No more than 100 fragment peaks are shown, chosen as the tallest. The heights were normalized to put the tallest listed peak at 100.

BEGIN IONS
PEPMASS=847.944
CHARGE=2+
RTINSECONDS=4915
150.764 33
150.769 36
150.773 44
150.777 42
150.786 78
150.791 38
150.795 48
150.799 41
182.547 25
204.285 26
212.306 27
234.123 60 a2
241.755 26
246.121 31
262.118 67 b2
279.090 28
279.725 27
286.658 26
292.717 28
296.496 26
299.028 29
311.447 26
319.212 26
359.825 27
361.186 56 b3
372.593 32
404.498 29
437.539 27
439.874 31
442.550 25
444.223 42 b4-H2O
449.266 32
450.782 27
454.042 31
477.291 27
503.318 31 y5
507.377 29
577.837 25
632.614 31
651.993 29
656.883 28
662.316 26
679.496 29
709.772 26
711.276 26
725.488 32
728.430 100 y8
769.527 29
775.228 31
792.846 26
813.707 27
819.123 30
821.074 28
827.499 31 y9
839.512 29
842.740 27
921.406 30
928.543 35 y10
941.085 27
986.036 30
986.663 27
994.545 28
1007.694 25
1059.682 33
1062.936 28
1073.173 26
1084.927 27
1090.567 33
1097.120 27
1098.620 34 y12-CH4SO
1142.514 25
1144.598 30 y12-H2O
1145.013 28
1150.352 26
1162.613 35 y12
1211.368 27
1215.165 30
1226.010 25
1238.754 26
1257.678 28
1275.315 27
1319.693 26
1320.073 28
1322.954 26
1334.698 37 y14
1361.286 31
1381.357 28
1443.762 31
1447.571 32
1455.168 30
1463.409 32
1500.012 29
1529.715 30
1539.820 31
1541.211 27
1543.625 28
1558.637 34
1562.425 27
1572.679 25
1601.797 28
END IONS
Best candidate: NFVTASM[Oxidation]TVGPASGVLK 90%
Molecular formula: C74H123N19O24S
Monoisotopic mass: 1693.8709 Da
Intensity explained: 18%
Backbone bonds with an ion: 7 of 16
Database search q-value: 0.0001
Source protein: PsbP C-terminal domain-containing protein (CHLRE_07g328200v5, A8IHH9)
Observed mass: 1693.873 Da
Order taken from the database: N1-F2, T4-A5, S6-M7, G10-A12, S13-K17

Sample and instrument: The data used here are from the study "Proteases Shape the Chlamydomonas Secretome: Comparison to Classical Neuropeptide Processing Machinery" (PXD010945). Taxon: Chlamydomonas reinhardtii. Sample conditions: material: soluble secretome of mating gametes; extract: SDS-PAGE gel slice, tryptic digest. The proteins had been digested by trypsin. Acquired on Orbitrap Fusion.